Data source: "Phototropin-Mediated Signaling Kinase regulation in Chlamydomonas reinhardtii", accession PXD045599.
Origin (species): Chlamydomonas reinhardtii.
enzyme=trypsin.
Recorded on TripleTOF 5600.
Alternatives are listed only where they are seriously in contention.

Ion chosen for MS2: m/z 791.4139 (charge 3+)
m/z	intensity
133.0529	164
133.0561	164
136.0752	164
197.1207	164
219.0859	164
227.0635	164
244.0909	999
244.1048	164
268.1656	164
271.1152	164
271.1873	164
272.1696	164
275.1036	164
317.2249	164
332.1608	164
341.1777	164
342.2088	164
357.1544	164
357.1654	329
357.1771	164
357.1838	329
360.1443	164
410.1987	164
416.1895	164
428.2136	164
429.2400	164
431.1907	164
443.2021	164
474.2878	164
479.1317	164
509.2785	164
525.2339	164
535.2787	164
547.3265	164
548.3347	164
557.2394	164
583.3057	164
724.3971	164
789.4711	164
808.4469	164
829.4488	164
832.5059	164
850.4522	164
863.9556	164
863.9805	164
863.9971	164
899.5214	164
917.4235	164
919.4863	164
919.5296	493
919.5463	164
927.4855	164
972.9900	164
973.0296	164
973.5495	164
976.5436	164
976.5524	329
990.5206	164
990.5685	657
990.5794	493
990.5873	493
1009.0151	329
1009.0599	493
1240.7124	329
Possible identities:
1. DQLAM[Oxidation]AGLTSQHIASTALTTLGR (highly likely)
Monoisotopic mass: 2371.2166 Da
Precursor error: +1.4 ppm
Explained intensity: 32%
Bond coverage: 10 of 22
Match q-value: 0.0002
Source protein: 1-deoxy-D-xylulose-5-phosphate synthase (dxs, O81954)
Neutral mass: 2371.220 Da
Stretches of unproven order: D1-Q2, M5-A6, G7-T9, S10-Q11, H12-I13, T16-L18, T19-R23
Peaks accounted for: 227.0635 b2-NH3, 244.0909 b2, 357.1771 b3, 410.1987 b4-H2O, 428.2136 b4, 429.2400 y4-NH3, 547.3265 y5, 557.2394 b5-H2O, 832.5059 y8, 863.9805 y17++, 917.4235 b9, 919.5296 y9, 973.0296 y19++, 973.5495 y10-NH3, 990.5685 y10, 1240.7124 y12